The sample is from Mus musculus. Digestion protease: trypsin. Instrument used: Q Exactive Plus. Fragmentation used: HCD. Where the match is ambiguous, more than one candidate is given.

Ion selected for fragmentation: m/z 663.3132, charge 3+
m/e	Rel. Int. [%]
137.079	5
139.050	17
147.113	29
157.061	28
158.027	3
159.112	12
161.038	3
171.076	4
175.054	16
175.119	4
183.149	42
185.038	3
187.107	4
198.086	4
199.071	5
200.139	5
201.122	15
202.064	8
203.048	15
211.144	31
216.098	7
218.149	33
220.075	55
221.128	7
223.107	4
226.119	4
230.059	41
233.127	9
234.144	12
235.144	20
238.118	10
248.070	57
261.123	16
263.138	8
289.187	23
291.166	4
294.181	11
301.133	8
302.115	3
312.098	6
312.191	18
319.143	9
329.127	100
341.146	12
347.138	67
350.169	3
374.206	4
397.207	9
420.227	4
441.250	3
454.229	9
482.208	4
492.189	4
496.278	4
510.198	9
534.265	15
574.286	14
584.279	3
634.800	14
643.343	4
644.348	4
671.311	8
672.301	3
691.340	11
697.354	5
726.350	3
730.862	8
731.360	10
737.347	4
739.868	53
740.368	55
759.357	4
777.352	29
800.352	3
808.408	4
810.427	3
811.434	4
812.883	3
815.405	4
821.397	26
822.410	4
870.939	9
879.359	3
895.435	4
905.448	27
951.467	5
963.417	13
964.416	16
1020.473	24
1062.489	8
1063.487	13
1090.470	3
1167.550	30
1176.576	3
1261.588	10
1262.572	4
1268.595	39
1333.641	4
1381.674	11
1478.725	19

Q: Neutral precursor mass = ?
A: Using (m/z − 1.00728) × 3, the mass is 1986.918 Da.

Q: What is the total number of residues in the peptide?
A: A total of 17 residues.

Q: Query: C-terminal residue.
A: That is lysine (K).

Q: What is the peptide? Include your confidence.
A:
1. C(cam)SVYPLTFDKNENMAAK: confident, 99%

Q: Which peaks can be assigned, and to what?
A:
- b3-H2O, 329.127
- b3, 347.138
- b2, 248.070
- y13²⁺ isotope, 740.368
- a2, 220.075
- y13²⁺, 739.868
- int PL-CO, 183.149
- b2-H2O, 230.059
- y11, 1268.595
- y2, 218.149
- int PL, 211.144
- y10, 1167.550
- y7, 777.352
- y1, 147.113
- y8, 905.448
- y9, 1020.473
- y3, 289.187
- int VY-CO, 235.144
- y13, 1478.725
- int PLT, 312.191
- int YP, 261.123
- y2-NH3, 201.122
- y5, 534.265
- y11²⁺, 634.800
- int PLTFD, 574.286
- int SV-CO, 159.112
- int PLT-H2O, 294.181
- y12²⁺, 691.340
- y12, 1381.674
- y13-NH3²⁺, 731.360
- b4, 510.198
- a3, 319.143
- int YP-CO, 233.127
- y15²⁺, 870.939
- y13-H2O²⁺, 730.862
- int VY, 263.138
- y2-H2O, 200.139
- b4-H2O, 492.189
- int SV, 187.107
- y4, 420.227
- int YPL, 374.206
- a4, 482.208
- int SVY, 350.169
- y10²⁺, 584.279
- y14-NH3²⁺, 812.883

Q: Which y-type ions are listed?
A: y1, y2, y3, y4, y5, y7, y8, y9, y10, y11, y12, y13 and y15.

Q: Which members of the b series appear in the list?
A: b2, b3 and b4.

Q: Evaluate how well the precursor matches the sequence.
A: We calculate m/z 663.3133, so the error is -0.1 ppm.